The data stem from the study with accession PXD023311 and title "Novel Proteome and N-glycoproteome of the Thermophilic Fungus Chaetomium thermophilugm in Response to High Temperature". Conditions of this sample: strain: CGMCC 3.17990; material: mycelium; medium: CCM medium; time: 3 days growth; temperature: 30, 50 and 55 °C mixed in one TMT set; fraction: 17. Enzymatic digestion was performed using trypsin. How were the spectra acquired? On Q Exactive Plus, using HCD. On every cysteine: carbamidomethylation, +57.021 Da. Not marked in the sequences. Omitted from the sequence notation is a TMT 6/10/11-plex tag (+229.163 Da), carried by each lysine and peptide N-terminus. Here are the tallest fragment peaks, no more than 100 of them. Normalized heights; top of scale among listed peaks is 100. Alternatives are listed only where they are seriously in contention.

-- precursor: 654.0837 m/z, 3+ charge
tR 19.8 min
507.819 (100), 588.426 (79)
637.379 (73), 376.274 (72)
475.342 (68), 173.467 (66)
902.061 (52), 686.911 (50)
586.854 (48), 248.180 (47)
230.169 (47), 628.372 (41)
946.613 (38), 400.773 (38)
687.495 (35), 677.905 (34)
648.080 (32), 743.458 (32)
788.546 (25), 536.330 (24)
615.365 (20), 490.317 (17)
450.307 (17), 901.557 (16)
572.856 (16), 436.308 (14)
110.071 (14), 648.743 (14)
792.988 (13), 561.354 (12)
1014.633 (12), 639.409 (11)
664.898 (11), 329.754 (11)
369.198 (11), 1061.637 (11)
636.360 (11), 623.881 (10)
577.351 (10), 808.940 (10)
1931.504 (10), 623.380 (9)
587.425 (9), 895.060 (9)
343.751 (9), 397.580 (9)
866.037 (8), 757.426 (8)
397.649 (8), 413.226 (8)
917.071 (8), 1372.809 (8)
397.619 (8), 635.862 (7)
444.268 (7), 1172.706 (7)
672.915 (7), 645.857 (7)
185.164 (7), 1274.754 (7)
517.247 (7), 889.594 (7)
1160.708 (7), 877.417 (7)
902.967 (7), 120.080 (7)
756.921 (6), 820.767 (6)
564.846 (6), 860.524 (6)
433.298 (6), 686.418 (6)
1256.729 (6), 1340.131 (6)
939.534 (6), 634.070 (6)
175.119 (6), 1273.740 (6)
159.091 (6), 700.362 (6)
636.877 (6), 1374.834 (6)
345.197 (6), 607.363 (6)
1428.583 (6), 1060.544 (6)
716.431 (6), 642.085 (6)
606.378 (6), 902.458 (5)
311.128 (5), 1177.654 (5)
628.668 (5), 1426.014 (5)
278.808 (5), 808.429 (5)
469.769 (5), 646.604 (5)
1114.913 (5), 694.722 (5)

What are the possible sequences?
KVNVDGTTVIVK
ID confidence: secure, 99%
Lower-ranked matches: none close

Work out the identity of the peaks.
intact tag	230.169
b2++	343.751
y1+	376.274
b3++	400.773
b4++	450.307
y2+	475.342
b5++	507.819
b6++	536.330
b7++	586.854
b1+	587.425
y3+	588.426
b8-H2O++	628.372
b8++	637.379
precursor-H2O+++	648.080
b9-H2O++	677.905
b9++	686.911
y4+	687.495
b10++	743.458
y5+	788.546
b11++	792.988
y6+	889.594
y7+	946.613
b5+	1014.633
y8+	1061.637
y9+	1160.708
b7+	1172.706
b8-NH3+	1256.729
b8+	1273.740
y10+	1274.754
b9+	1372.809

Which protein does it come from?
Sterol-4-alpha-carboxylate 3-dehydrogenase ERG26, decarboxylating (CTHT_0009530, G0S0C5, Chaetomium thermophilum), residues 101 to 112.